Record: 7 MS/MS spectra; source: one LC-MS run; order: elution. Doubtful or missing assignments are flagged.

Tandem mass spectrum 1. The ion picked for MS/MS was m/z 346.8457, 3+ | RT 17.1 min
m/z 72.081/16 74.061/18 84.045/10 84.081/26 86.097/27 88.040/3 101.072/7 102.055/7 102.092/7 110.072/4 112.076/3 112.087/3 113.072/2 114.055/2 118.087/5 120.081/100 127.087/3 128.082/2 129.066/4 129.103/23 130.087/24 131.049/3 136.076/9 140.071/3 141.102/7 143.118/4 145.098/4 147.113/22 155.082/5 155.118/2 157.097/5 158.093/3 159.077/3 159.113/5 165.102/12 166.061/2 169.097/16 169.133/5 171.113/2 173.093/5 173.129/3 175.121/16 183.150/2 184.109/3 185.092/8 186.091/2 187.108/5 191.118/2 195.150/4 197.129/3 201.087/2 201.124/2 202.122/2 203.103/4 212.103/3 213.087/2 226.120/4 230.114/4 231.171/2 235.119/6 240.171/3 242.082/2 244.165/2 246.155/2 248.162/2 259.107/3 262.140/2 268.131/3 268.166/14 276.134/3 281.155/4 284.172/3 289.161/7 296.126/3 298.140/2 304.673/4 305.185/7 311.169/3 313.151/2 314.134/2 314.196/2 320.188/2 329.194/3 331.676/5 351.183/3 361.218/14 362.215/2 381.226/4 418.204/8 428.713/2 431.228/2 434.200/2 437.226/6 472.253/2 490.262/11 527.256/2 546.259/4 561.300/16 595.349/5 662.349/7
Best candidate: FQTTAEK[+58.0055]R
Estimated confidence: fair, 75%
Alternative assignments: anything else (speculative, 25%)
Measured neutral mass: 1037.515 Da
Ions assigned: 175.121 (y1); 361.218 (y2); 490.262 (y3); 561.300 (y4); 281.155 (y4 2+); 662.349 (y5); 331.676 (y5 2+); 276.134 (b2); 158.093 (y1-NH3); 472.253 (y3-H2O); 437.226 (y7-H2O 2+); 259.107 (b2-NH3); 74.061 (T immonium); 84.045 (E-H2O immonium); 101.072 (Q immonium); 102.055 (E immonium); 112.087 (R-NH3 immonium); 120.081 (F immonium)

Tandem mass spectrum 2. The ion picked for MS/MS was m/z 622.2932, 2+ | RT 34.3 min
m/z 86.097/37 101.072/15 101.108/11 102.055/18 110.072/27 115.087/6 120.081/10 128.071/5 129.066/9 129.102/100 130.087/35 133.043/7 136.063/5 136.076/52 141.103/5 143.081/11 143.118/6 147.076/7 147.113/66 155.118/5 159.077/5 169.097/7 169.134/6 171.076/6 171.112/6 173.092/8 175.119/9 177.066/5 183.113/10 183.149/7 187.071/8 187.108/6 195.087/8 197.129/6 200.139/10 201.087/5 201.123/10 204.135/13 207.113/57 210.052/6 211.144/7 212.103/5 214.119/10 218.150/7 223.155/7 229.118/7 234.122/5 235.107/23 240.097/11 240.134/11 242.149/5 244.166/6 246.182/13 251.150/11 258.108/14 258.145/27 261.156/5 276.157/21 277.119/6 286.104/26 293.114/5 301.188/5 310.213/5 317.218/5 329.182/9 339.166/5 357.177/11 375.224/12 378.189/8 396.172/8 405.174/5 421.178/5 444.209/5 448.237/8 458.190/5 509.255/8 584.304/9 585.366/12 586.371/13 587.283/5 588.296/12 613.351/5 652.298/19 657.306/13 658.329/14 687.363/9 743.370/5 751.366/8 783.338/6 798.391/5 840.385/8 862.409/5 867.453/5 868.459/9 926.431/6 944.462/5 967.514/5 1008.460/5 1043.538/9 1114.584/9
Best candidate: AYEQVGM[+15.9949]SDVK with an M+1 precursor
Estimated confidence: firm, 99%
Bond coverage: 6 of 10
From protein: DnaJ homolog subfamily C member 2 (dnj-11, Q94216)
Protein positions: 152-162
Measured neutral mass: 1242.572 Da (M+1 peak)
Ions assigned: 147.113 (y1); 246.182 (y2); 448.237 (y4); 652.298 (y6); 751.366 (y7); 1008.460 (y9); 235.107 (b2); 129.102 (y1-H2O); 130.087 (y1-NH3); 588.296 (y6-CH4SO); 687.363 (y7-CH4SO); 207.113 (a2); 339.166 (internal EQV-H2O); 357.177 (internal EQV); 101.072 (Q immonium); 101.108 (K immonium); 102.055 (E immonium); 136.076 (Y immonium)

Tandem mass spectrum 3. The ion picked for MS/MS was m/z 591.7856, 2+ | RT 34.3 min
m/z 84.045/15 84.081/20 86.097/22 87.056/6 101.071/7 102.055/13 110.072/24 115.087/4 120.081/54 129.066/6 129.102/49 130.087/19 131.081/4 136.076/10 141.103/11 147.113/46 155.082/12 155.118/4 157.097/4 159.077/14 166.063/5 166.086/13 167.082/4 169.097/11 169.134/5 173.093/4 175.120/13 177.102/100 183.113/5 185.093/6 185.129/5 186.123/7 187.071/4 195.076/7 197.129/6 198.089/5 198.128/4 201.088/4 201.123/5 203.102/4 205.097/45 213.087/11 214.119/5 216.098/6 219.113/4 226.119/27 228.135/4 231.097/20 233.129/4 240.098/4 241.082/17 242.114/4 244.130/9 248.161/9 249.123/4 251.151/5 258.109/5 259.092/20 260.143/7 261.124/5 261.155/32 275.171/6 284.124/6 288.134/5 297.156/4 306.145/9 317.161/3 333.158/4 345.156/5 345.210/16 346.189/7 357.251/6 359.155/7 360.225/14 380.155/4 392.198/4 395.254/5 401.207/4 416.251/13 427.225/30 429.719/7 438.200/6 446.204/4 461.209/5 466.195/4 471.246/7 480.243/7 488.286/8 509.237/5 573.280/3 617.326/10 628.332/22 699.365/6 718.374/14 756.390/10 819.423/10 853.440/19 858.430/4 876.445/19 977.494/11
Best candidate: EEAPGAPDAPTK
Estimated confidence: firm, 99%
Bond coverage: 9 of 11
From protein: Uncharacterized protein (CELE_F53G12.8, O01800)
Protein positions: 81-92
Measured neutral mass: 1181.557 Da
Ions assigned: 147.113 (y1); 248.161 (y2); 345.210 (y3); 416.251 (y4); 628.332 (y6); 699.365 (y7); 756.390 (y8); 853.440 (y9); 427.225 (y9 2+); 259.092 (b2); 129.102 (y1-H2O); 130.087 (y1-NH3); 241.082 (b2-H2O); 466.195 (b5-H2O); 102.055 (a1); 231.097 (a2); 226.119 (internal APG); 284.124 (internal APD); 297.156 (internal APGA); 438.200 (internal PGAPD); 509.237 (internal PGAPDA); 84.045 (E-H2O immonium); 84.081 (K-NH3 immonium)

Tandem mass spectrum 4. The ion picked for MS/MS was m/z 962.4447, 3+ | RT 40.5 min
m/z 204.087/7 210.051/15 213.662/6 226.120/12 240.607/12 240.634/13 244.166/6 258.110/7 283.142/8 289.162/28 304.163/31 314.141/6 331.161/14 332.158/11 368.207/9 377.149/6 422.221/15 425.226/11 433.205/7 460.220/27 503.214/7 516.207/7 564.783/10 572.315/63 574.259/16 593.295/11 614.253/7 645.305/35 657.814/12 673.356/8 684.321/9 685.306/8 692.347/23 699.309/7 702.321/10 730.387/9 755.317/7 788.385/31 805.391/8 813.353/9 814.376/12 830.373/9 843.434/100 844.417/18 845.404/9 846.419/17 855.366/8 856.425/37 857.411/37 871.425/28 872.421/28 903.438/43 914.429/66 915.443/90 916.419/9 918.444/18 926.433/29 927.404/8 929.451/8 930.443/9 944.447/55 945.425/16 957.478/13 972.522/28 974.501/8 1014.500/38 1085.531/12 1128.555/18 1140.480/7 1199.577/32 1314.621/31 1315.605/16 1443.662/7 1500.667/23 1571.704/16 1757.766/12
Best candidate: GGPRGPP[+15.9949]GPGGPQGEAGEDGGAGNP[+15.9949]GTP[+15.9949]GQVR
Estimated confidence: fair, 65%
Alternative assignments: anything else (speculative, 35%)
Measured neutral mass: 2884.312 Da
Ions assigned: 572.315 (y5); 673.356 (y6); 730.387 (y7); 843.434 (y8); 422.221 (y8 2+); 957.478 (y9); 1014.500 (y10); 1085.531 (y11); 1199.577 (y13); 1443.662 (y15); 1500.667 (y16); 1757.766 (y19); 368.207 (b4); 425.226 (b5); 692.347 (b8); 846.419 (b10); 903.438 (b11); 1128.555 (b13); 564.783 (b13 2+); 593.295 (b14 2+); 1314.621 (b15); 657.814 (b15 2+); 1571.704 (b18); 684.321 (b16-H2O 2+); 927.404 (b22-H2O 2+); 258.110 (internal GEA); 283.142 (internal GPQ)

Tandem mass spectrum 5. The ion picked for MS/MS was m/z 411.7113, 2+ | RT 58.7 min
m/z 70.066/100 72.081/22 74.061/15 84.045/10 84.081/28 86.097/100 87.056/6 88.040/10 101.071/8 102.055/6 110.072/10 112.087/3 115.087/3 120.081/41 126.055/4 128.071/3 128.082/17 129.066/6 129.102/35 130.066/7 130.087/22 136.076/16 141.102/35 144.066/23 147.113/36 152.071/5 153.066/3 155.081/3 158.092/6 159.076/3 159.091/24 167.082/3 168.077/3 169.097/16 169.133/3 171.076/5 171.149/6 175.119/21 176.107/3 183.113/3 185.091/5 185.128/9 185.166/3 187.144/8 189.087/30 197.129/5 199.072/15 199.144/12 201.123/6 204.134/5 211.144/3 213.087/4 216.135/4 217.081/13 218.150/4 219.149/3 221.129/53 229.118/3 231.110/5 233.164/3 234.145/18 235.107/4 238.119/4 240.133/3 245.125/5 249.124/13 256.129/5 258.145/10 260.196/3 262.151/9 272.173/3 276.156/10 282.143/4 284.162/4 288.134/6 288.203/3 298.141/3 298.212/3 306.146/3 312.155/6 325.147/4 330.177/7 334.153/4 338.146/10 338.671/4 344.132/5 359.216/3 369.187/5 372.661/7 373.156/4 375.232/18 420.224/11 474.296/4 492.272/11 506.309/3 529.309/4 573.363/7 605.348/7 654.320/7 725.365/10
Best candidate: PASFWSK
Estimated confidence: good, 85%
Alternative assignments: anything else (speculative, 15%)
Bond coverage: 6 of 6
From protein: Ufm1-specific protease (odr-8, Q94218)
Protein positions: 567-573
Measured neutral mass: 821.408 Da
Ions assigned: 147.113 (y1); 234.145 (y2); 420.224 (y3); 654.320 (y5); 725.365 (y6); 169.097 (b2); 256.129 (b3); 129.102 (y1-H2O); 130.087 (y1-NH3); 216.135 (y2-H2O); 238.119 (b3-H2O); 141.102 (a2); 288.134 (internal ASF-H2O); 306.146 (internal ASF); 70.066 (P immonium); 84.081 (K-NH3 immonium); 120.081 (F immonium); 159.091 (W immonium)

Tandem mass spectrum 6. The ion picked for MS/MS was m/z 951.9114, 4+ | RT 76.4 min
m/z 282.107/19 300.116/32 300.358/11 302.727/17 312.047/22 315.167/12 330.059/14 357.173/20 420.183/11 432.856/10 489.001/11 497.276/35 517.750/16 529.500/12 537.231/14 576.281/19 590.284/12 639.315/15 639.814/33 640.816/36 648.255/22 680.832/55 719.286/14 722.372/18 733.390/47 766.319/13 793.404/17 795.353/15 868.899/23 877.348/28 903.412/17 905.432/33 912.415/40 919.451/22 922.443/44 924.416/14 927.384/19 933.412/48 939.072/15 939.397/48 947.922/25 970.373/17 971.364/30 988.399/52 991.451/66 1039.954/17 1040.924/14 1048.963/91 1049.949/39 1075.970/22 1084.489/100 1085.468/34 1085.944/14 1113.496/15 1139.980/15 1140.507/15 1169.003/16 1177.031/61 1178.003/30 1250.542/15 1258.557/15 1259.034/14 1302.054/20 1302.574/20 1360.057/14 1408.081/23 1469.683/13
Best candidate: VGGGDDTNSGQPDSYGQADSASFNDSRPDGDGREFPK with an M+2 precursor
Estimated confidence: good, 90%
Bond coverage: 15 of 36
From protein: Nucleolar protein 9 (CELE_ZK792.5, Q23591)
Protein positions: 102-138
Measured neutral mass: 3803.616 Da (M+2 peak)
Ions assigned: 733.390 (y6); 905.432 (y8); 680.832 (y12 2+); 795.353 (y14 2+); 868.899 (y15 2+); 912.415 (y16 2+); 947.922 (y17 2+); 991.451 (y18 2+); 1048.963 (y19 2+); 1084.489 (y20 2+); 1177.031 (y22 2+); 1258.557 (y23 2+); 1302.054 (y24 2+); 939.072 (y26 3+); 988.399 (b11); 1085.468 (b12); 903.412 (y16-H2O 2+); 1039.954 (y19-H2O 2+); 1075.970 (y20-NH3 2+); 1139.980 (y21-NH3 2+); 970.373 (b11-H2O); 971.364 (b11-NH3); 282.107 (internal PDS-H2O); 300.116 (internal PDS); 420.183 (internal YGQA); 648.255 (internal PDSYGQ)

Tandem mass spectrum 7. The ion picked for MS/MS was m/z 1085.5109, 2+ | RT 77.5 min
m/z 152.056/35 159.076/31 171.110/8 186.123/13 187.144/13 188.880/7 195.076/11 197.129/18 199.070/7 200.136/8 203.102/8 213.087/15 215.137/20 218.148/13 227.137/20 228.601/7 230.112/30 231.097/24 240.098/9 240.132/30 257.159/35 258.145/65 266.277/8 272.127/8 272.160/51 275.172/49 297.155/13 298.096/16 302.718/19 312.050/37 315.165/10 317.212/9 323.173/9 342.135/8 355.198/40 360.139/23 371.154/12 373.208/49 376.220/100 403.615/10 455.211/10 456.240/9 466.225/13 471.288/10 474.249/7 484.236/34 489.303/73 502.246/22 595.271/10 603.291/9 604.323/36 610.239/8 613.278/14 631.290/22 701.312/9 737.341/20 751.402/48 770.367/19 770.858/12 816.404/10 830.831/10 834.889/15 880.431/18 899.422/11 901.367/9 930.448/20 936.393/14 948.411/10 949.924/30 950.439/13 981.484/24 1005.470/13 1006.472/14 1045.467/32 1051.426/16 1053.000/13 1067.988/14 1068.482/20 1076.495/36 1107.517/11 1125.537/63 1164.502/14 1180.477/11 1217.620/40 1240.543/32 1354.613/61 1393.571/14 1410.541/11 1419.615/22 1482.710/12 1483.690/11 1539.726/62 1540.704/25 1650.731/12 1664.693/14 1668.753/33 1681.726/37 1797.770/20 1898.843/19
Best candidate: SALTEEGKNN[+0.9840]GSTEFDLTQK
Estimated confidence: firm, 99%
Bond coverage: 16 of 19
From protein: Large ribosomal subunit protein uL3 (rpl-3, P50880)
Protein positions: 290-309
Measured neutral mass: 2169.007 Da
Ions assigned: 275.172 (y2); 376.220 (y3); 489.303 (y4); 604.323 (y5); 751.402 (y6); 880.431 (y7); 981.484 (y8); 1125.537 (y10); 1354.613 (y12); 1482.710 (y13); 1539.726 (y14); 770.367 (y14 2+); 1668.753 (y15); 834.889 (y15 2+); 899.422 (y16 2+); 1898.843 (y17); 949.924 (y17 2+); 1006.472 (y18 2+); 159.076 (b2); 272.160 (b3); 373.208 (b4); 502.246 (b5); 631.290 (b6); 816.404 (b8); 930.448 (b9); 1045.467 (b10); 595.271 (b12 2+); 1419.615 (b14); 1681.726 (b16); 948.411 (b18 2+); 257.159 (y2-H2O); 258.145 (y2-NH3); 471.288 (y4-H2O); 1107.517 (y10-H2O); 1650.731 (y15-H2O); 355.198 (b4-H2O); 484.236 (b5-H2O); 613.278 (b6-H2O); 701.312 (b14-H2O 2+); 1664.693 (b16-NH3); 1076.495 (precursor-H2O 2+); 186.123 (internal GK); 187.144 (internal LT-CO); 197.129 (internal LT-H2O); 203.102 (internal TE-CO); 213.087 (internal TE-H2O); 215.137 (internal LT); 230.112 (internal TQ); 231.097 (internal TE); 297.155 (internal EGK-H2O); 315.165 (internal EGK); 360.139 (internal TEE)

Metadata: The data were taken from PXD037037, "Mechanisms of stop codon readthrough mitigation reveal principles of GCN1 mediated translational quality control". Species in the dataset: Caenorhabditis elegans and Homo sapiens. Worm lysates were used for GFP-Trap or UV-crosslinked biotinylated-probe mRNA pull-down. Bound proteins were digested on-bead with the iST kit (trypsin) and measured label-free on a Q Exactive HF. The sample was digested using trypsin. Setup: Q Exactive HF, HCD.